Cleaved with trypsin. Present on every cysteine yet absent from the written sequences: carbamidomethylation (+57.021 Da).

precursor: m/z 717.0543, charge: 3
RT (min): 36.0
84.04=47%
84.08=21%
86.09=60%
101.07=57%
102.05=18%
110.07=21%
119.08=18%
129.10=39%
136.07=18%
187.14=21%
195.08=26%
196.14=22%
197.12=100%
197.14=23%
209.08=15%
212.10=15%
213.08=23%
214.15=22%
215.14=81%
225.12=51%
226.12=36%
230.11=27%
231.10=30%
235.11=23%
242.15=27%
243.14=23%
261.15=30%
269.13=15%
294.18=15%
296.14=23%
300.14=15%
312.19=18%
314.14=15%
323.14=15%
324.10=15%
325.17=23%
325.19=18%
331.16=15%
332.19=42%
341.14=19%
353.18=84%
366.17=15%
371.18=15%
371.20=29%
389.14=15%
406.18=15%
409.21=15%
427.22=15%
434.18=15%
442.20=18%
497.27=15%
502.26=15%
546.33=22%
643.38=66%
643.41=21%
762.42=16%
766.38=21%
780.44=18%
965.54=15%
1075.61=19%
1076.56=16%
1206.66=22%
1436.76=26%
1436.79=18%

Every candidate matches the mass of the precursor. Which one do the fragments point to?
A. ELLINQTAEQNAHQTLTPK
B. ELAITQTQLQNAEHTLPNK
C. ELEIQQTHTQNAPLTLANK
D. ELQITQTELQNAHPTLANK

D.

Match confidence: secure
Fragment annotation:
ion	m/z
immonium K-NH3	84.08
immonium L/I	86.09
a1	102.05
immonium H	110.07
y1-H2O	129.10
a2	215.14
b2-H2O	225.12
b2	243.14
y2	261.15
int PTL	312.19
int QNA	314.14
int TQT	331.16
y3	332.19
b3-H2O	353.18
b3	371.18
int PTLAN	497.27
y5	546.33
y6	643.38
y7-H2O	762.42
y7	780.44
y9	965.54
y10-NH3	1076.56
y11	1206.66
y13	1436.76